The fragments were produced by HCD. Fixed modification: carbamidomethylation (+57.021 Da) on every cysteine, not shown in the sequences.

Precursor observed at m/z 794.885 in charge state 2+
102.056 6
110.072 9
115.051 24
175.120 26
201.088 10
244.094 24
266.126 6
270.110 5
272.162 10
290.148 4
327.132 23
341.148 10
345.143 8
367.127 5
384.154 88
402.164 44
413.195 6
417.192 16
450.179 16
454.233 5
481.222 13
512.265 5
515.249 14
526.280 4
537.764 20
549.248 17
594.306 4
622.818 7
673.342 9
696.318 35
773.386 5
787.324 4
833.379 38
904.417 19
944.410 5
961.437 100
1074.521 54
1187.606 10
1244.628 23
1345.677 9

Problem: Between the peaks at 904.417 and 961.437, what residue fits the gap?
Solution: Measured gap 57.020 versus residue mass 57.021: a match to glycine (G).

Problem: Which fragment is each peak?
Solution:
immonium E 102.056
immonium H 110.072
b1 115.051
y1 175.120
b2 244.094
GAH internal 266.126
TGL internal 272.162
y2 290.148
b3-H2O 327.132
b3 345.143
b4-H2O 384.154
b4 402.164
GAHF internal 413.195
y3 450.179
y8^2 481.222
b5 515.249
y9^2 537.764
y4 549.248
y10^2 594.306
y11^2 622.818
y12^2 673.342
y5 696.318
y6 833.379
y7 904.417
y8-NH3 944.410
y8 961.437
y9 1074.521
y10 1187.606
y11 1244.628
y12 1345.677

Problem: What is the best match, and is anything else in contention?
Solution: [+43.0058]-AETGLLGAHFVCDR (confidence 0.99)

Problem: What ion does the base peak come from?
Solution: The m/z 961.437 peak is y8, meaning the last 8 residues (GAHFVCDR), charge 1+.

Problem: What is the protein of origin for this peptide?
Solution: Cytochrome b-c1 complex subunit 1, mitochondrial (UQCRC1, P31930), residues 349 to 362.

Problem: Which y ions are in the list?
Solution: y1, y2, y3, y4, y5, y6, y7, y8, y9, y10, y11 and y12.